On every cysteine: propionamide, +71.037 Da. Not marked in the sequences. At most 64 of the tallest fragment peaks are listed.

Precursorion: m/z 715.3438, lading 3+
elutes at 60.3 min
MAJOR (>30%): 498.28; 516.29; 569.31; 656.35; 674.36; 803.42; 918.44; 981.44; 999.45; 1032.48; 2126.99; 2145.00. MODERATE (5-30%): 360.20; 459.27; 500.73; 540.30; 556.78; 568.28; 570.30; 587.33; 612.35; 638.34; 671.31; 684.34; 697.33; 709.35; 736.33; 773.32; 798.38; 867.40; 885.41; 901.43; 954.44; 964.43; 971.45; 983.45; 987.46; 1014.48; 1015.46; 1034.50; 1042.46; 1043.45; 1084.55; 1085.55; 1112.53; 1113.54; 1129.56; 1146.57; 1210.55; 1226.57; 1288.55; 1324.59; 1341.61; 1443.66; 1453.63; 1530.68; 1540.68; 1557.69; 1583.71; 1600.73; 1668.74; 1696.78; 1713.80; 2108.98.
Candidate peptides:
  AALYVGDLDPDVTEDM[Oxidation]LYK: low, 60%
Peak labels: y4 570.30, y11^2 671.31, p-H2O^3 709.35, b8 803.42, b9 918.44, y8 1014.48, b11-H2O 1112.53, y10 1226.57, y11-NH3 1324.59, y11 1341.61

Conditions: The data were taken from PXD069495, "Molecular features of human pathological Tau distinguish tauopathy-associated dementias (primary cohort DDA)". Sample origin: Homo sapiens. Recorded for this sample: material: cerebral cortex; clinical group: chronic traumatic encephalopathy; extract: sarkosyl-insoluble fraction. Proteolysis: trypsin. Measurements were performed with timsTOF Pro as the instrument.